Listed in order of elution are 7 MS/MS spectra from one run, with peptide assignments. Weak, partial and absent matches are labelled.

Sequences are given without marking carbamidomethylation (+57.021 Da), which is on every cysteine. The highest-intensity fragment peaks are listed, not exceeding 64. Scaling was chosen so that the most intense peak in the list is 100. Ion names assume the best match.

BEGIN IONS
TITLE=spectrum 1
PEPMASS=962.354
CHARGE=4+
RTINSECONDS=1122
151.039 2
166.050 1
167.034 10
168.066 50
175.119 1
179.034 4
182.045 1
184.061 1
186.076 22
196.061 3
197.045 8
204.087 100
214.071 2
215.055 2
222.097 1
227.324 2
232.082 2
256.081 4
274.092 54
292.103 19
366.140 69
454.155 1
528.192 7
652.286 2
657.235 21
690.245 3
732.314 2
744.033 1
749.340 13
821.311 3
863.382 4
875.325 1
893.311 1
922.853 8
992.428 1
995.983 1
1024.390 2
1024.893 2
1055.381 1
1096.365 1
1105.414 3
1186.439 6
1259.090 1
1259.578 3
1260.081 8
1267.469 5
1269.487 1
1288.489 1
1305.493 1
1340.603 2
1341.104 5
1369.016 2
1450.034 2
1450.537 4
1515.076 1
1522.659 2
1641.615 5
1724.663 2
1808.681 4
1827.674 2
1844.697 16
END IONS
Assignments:
  175.119 y1 +R
  652.286 y5
  749.340 y6 +P
  863.382 y7 +N
  992.428 y8 +E
  732.314 y6-NH3
  168.066 ox HexNAc-2H2O
  186.076 ox HexNAc-H2O
  204.087 ox HexNAc
  274.092 ox NeuAc-H2O
  292.103 ox NeuAc
  366.140 ox HexHexNAc
  528.192 ox Hex2HexNAc
  657.235 ox HexHexNAcNeuAc
  821.311 Y0 2+
  922.853 Y1 2+
  1024.390 Y2 2+
  1105.414 Y3 2+
  1186.439 Y4 2+
  1267.469 Y5 2+
  1641.615 Y0
  1844.697 Y1
  1024.893 Y2 2+ M+1
Possible sequences:
- N(HexNAc4Hex5NeuAc2)CCNTENPPGCYR - 90%
Observed mass: 3845.387 Da
Order not fixed by the main ion series: N1-T5, P9-Y12

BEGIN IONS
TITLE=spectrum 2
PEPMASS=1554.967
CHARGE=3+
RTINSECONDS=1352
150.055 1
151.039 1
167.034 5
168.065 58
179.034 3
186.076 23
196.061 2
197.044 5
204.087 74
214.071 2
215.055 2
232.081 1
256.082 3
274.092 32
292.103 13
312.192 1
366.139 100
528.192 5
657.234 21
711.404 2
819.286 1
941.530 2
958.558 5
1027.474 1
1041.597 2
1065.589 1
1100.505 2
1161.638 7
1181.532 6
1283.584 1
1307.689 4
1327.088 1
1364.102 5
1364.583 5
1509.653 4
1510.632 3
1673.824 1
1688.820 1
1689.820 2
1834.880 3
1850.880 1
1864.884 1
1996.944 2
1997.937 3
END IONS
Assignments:
  312.192 b3 +TPL
  711.404 b7
  168.065 ox HexNAc-2H2O
  186.076 ox HexNAc-H2O
  204.087 ox HexNAc
  274.092 ox NeuAc-H2O
  292.103 ox NeuAc
  366.139 ox HexHexNAc
  528.192 ox Hex2HexNAc
  657.234 ox HexHexNAcNeuAc
  958.558 Y0
  1161.638 Y1
  1307.689 Y1+Fuc
  1688.820 Y4
  1850.880 Y5
  1689.820 Y4 M+1
Possible sequences:
- TPLTAN(HexNAc7Hex6Fuc1NeuAc4)ITK - 90%
Observed mass: 4661.879 Da
Order not fixed by the main ion series: T1-L3, T4-I7, T8-K9

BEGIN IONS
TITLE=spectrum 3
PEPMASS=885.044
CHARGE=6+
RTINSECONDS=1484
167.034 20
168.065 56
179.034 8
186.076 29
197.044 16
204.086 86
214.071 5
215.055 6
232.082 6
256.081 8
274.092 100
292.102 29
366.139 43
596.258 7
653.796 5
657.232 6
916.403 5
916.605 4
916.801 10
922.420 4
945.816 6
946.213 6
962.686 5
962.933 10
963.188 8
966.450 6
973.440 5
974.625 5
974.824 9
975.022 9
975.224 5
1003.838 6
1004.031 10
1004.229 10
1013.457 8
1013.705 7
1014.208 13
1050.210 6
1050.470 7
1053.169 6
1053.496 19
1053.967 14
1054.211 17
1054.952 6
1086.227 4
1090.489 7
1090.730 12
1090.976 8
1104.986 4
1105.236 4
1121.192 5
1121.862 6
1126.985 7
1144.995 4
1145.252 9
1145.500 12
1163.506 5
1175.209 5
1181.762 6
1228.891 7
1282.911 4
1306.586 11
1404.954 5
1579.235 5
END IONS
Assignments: nothing assigned
Possible sequences: no confident match
Observed mass: 5304.220 Da

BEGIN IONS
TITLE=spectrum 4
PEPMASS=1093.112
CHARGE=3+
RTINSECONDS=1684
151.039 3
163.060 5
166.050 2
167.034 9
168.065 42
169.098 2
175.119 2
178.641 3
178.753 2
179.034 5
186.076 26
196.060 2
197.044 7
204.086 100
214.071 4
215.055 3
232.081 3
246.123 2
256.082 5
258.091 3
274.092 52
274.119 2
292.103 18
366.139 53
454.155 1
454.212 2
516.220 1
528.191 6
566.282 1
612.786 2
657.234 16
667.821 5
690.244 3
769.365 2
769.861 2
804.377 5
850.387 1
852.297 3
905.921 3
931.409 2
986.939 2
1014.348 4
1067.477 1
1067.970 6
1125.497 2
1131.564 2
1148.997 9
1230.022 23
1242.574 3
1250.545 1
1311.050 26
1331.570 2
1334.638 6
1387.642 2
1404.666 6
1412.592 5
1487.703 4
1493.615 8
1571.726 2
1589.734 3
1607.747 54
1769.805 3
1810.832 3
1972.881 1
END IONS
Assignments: nothing assigned
Possible sequences: unknown
Observed mass: 3276.314 Da

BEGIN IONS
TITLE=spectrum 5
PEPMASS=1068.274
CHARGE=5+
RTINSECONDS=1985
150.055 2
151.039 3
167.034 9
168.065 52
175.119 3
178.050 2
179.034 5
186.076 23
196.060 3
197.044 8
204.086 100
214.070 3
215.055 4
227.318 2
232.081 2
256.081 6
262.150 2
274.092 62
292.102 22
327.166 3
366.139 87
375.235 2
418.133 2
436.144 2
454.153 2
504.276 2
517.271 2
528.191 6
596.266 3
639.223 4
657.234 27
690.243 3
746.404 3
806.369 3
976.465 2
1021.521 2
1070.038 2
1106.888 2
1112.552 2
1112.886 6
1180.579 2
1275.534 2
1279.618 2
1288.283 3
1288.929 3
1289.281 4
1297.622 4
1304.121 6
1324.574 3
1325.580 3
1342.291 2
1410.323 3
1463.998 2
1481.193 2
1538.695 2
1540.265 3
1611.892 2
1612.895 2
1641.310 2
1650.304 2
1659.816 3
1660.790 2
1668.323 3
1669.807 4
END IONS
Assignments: nothing assigned
Possible sequences: no confident match
Observed mass: 5336.334 Da

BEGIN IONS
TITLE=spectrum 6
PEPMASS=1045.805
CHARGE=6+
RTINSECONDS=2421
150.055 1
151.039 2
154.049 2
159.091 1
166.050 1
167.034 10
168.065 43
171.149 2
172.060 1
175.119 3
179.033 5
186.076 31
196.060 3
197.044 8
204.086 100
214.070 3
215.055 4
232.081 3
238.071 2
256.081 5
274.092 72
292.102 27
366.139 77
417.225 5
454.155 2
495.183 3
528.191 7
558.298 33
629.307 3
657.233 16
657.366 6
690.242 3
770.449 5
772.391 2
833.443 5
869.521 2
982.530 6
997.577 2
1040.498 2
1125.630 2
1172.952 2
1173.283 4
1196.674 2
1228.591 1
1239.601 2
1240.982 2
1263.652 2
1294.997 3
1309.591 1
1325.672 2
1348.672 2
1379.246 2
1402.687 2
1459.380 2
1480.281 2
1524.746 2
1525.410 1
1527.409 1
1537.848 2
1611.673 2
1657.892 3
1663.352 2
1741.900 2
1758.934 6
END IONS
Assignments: nothing assigned
Possible sequences: no confident match
Observed mass: 6268.786 Da

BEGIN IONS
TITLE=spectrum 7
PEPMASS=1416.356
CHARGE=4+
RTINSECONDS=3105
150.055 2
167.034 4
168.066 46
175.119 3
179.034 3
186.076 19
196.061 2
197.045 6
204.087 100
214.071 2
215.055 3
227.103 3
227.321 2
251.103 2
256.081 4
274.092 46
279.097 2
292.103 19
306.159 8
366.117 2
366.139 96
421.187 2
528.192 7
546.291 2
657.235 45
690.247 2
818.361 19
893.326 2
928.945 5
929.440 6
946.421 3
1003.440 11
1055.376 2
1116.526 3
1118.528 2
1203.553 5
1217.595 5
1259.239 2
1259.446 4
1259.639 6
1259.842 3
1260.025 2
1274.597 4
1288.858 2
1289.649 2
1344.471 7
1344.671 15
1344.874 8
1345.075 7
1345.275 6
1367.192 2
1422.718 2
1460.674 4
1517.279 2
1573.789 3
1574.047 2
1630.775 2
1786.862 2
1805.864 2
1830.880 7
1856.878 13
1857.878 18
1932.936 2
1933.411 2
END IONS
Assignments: nothing assigned
Possible sequences: unidentified
Observed mass: 5661.395 Da

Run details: The sample: material: plasma. Proteolysis was carried out with trypsin. The data were collected using HCD fragmentation.